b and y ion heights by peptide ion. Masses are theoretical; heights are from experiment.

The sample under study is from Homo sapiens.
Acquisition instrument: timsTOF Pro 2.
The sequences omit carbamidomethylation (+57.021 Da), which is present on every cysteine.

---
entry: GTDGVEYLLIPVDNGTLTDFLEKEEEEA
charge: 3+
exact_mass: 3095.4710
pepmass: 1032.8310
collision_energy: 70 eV
mz: [274.103,331.125,430.193,559.236,722.299,734.320,835.383,863.363,920.410,948.467,976.447,1018.471,1061.551,1075.013,1123.515,1257.672,1334.150,1339.590,1372.699,1439.698,1644.812,1724.786,1757.896]
intensity: [55,64,100,73,45,36,52,34,34,60,23,60,70,40,37,72,68,44,57,73,24,24,24]
ion: ["b3","b4","b5","b6","b7","y6","b8","y7","y16 2+","b9","y8","y18 2+","b10","y19 2+","y9","b12","y23 2+","y11","b13","b26 2+","b16","y15","b17"]

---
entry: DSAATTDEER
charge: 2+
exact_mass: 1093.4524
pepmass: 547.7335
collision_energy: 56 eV
mz: [175.119,203.066,274.103,304.162,433.204,548.231,649.279,750.326,821.364,892.401]
intensity: [57,60,39,38,49,62,100,82,97,63]
ion: ["y1","b2","b3","y2","y3","y4","y5","y6","y7","y8"]

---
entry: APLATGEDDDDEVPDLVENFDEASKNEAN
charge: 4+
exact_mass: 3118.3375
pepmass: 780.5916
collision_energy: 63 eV
mz: [282.181,353.218,454.266,511.287,575.278,640.330,662.310,733.348,755.357,862.390,870.384,896.405,977.417,985.411,1100.438,1124.485,1125.488,1229.480,1238.528,1240.515,1328.549,1367.571]
intensity: [66,55,49,45,64,62,93,100,49,69,28,93,63,44,40,43,22,37,8,39,9,37]
ion: ["b3","b4","b5","b6","y5","b7","y6","y7","b8","y8","b9","y16 2+","y9","b10","b11","y10","y20 2+","b12","y11","y22 2+","b13","y12"]

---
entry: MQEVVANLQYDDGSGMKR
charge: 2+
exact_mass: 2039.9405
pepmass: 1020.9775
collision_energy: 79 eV
mz: [260.106,303.214,389.149,434.254,488.217,491.276,578.308,587.286,635.329,658.323,750.356,865.383,885.450,1028.447,1156.505,1269.589,1383.632,1406.626,1454.669,1553.738,1652.806,1781.849]
intensity: [45,32,58,60,33,24,48,6,100,37,47,39,32,35,29,6,46,27,27,24,37,7]
ion: ["b2","y2","b3","y3","b4","y4","y5","b5","y6","b6","y7","y8","b8","y9","y10","y11","y12","b12","y13","y14","y15","y16"]

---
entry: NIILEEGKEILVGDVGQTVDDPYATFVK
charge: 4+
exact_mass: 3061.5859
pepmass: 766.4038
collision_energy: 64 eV
mz: [228.134,246.181,341.218,393.250,454.302,494.297,513.777,565.334,577.790,583.345,676.395,712.388,728.398,769.409,825.451,940.477,1026.547,1055.504,1139.631,1154.573,1252.715,1255.620,1351.783,1440.701]
intensity: [80,64,51,83,83,46,56,73,100,59,73,59,41,43,91,57,39,56,25,26,67,23,41,52]
ion: ["b2","y2","b3","y3","b4","y4","b9 2+","y5","y10 2+","b5","b12 2+","b6","y6","b7","y7","y8","b9","y9","b10","y10","b11","y11","b12","y13"]

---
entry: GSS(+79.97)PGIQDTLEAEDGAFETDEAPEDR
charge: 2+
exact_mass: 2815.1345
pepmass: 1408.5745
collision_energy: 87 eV
mz: [290.146,312.059,419.188,466.133,516.241,579.217,587.278,716.321,822.303,831.348,923.351,932.396,1036.435,1061.438,1165.477,1208.507,1279.544,1336.565,1365.557,1451.592,1480.584,1580.635,1608.642,1651.672,1755.711,1780.714,1893.798,1985.801,1994.846]
intensity: [23,29,27,16,100,18,60,28,19,15,23,17,26,25,20,24,16,23,21,25,8,6,11,11,14,5,27,12,5]
ion: ["y2","b3","y3","b5","y4","b6","y5","y6","b8","y7","b9","y8","b10","y9","b11","y10","y11","y12","b13","y13","b14","y14","b16","y15","b17","y16","y17","b19","y18"]

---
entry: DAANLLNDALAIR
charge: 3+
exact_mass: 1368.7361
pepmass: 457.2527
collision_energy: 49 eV
mz: [175.119,187.071,258.108,272.184,288.203,359.240,372.151,472.324,485.235,543.361,598.320,658.388,772.431,885.515,998.599]
intensity: [77,100,61,78,54,57,37,64,64,78,83,64,38,26,39]
ion: ["y1","b2","b3","y5 2+","y2","y3","b4","y4","b5","y5","b6","y6","y7","y8","y9"]

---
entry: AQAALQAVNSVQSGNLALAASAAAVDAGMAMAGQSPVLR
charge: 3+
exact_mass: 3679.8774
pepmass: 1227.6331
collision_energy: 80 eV
mz: [200.103,271.140,288.203,342.177,414.240,455.261,484.324,515.279,571.356,580.799,583.320,644.829,654.357,699.415,753.425,756.436,822.913,827.473,867.468,954.500,958.514,1029.527,1029.551,1053.569,1160.591,1181.627,1217.613,1250.636,1268.659,1288.650,1314.665,1364.199,1403.677,1439.724,1502.745,1552.808,1573.782,1623.845,1644.820,1715.857,1736.929,1802.889,1807.966,1873.926,1879.003,1944.963]
intensity: [19,94,40,82,46,40,83,24,42,38,32,58,100,36,39,40,47,55,27,27,60,38,77,17,32,38,42,36,7,28,54,23,61,14,46,14,51,13,15,24,6,7,26,18,5,32]
ion: ["b2","b3","y2","b4","y8 2+","b5","y4","y10 2+","y5","y11 2+","b6","y13 2+","b7","y6","b8","y7","y17 2+","y8","b9","b10","y9","y22 2+","y10","b11","y11","b12","y12","y27 2+","b13","y13","y28 2+","y29 2+","y14","b15","y15","b16","y16","b17","y17","y18","b18","y19","b19","y20","b20","y21"]

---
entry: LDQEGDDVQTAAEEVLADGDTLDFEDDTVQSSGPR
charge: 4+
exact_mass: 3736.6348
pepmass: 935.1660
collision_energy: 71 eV
mz: [229.118,272.172,329.193,357.177,416.220,416.225,486.219,503.257,543.241,631.316,658.268,730.384,773.295,783.358,831.432,872.363,946.459,1000.422,1012.938,1061.486,1069.480,1101.469,1172.507,1190.528,1243.544,1337.597,1372.586,1452.624,1501.629,1565.708,1598.208,1838.804,1953.831]
intensity: [53,33,48,23,41,25,41,100,25,53,35,40,56,22,41,35,50,47,32,42,35,33,44,38,95,41,43,78,17,27,42,49,15]
ion: ["b2","y2","y3","b3","y8 2+","y4","b4","y5","b5","y6","b6","y7","b7","y14 2+","y8","b8","y9","b9","y19 2+","y10","y20 2+","b10","b11","y11","b12","y12","b13","y13","b14","y14","y30 2+","y17","y18"]

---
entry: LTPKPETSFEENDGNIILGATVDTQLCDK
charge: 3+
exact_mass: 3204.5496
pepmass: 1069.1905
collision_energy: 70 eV
mz: [262.140,422.170,440.287,535.254,575.774,663.313,717.369,764.361,773.357,830.378,854.462,879.388,886.921,943.463,978.456,1000.005,1001.530,1028.515,1038.499,1079.504,1114.558,1130.573,1150.541,1207.562,1270.595,1320.646,1433.730,1545.707,1546.815,1772.834]
intensity: [59,71,74,65,93,61,68,64,67,53,25,54,45,64,46,83,56,82,49,63,40,12,58,100,49,61,11,65,42,29]
ion: ["y2","y3","b4","y4","y10 2+","y5","y13 2+","y6","b14 2+","b15 2+","b8","y7","b16 2+","b17 2+","y8","b18 2+","b9","b19 2+","y19 2+","y9","b21 2+","b10","y10","y11","y23 2+","y12","y13","b14","y14","b16"]